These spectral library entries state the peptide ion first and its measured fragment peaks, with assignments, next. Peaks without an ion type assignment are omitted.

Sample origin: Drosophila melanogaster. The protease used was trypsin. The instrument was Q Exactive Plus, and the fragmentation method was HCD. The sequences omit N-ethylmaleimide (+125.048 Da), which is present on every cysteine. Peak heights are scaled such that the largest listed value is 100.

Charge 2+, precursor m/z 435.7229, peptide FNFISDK
84.082/7 [imm K-NH3] 86.097/67 [imm L/I] 87.056/2 [imm N] 88.040/3 [imm D] 120.081/100 [imm F]
129.103/13 [y1-H2O+] 130.087/4 [y1-NH3+] 147.113/10 [y1+] 201.124/3 [int(IS)] 233.165/25 [int(FI-CO)]
234.123/5 [a2+] 245.092/6 [b2-NH3+] 261.160/9 [int(FI)] 262.119/15 [b2+] 262.139/3 [y2+]
349.172/16 [y3+] 462.257/7 [y4+] 609.325/14 [y5+] 706.341/3 [y6-NH3+] 723.368/6 [y6+]
Probability: 99%

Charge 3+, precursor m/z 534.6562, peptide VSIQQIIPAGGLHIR
159.113/6 [a2+] 169.097/6 [b2-H2O+] 175.119/9 [y1+] 187.108/7 [b2+] 228.134/4 [int(GGL)]
282.181/10 [b3-H2O+] 355.234/6 [int(QII)] 370.209/8 [int(IQQ)] 410.743/68 [y8++] 425.264/4 [y3+]
467.286/11 [y9++] 483.297/4 [int(IQQI)] 556.309/12 [b5+] 579.348/5 [y11-NH3++] 643.378/7 [y12-NH3++]
651.384/5 [b6-H2O+] 652.390/20 [y6+] 669.393/12 [b6+] 723.427/13 [y7+] 820.479/100 [y8+]
933.563/8 [y9+]
Probability: 99%

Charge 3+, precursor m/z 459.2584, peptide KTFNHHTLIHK
101.108/7 [a1+] 110.072/100 [imm H] 129.103/89 [y1-H2O+] 130.087/26 [y1-NH3+] 147.113/33 [y1+]
266.161/18 [y2-H2O+] 284.172/17 [y2+] 365.722/13 [y6-H2O++] 374.727/14 [y6++] 383.194/5 [b6++]
434.249/6 [y7-H2O++] 443.257/9 [y7++] 453.255/34 [parent-H2O+++] 453.586/40 [parent-NH3+++] 465.282/6 [int(HTLI)]
474.237/4 [b4-NH3+] 481.254/5 [b8-H2O++] 490.260/6 [b8++] 500.279/6 [y8++] 510.342/7 [y4+]
546.802/4 [b9++] 564.807/8 [y9-H2O++] 573.812/16 [y9++] 593.378/7 [y5-H2O+] 606.326/11 [b10-H2O++]
606.821/13 [b10-NH3++] 611.294/10 [b5-NH3+] 611.388/20 [y5+] 615.331/34 [b10++] 615.830/37 [b10++ M+1]
624.337/60 [y10++] 628.320/13 [b5+] 730.437/7 [y6-H2O+] 748.446/8 [y6+] 1075.570/5 [b9-NH3+]
1092.594/6 [b9+]
Probability: 99%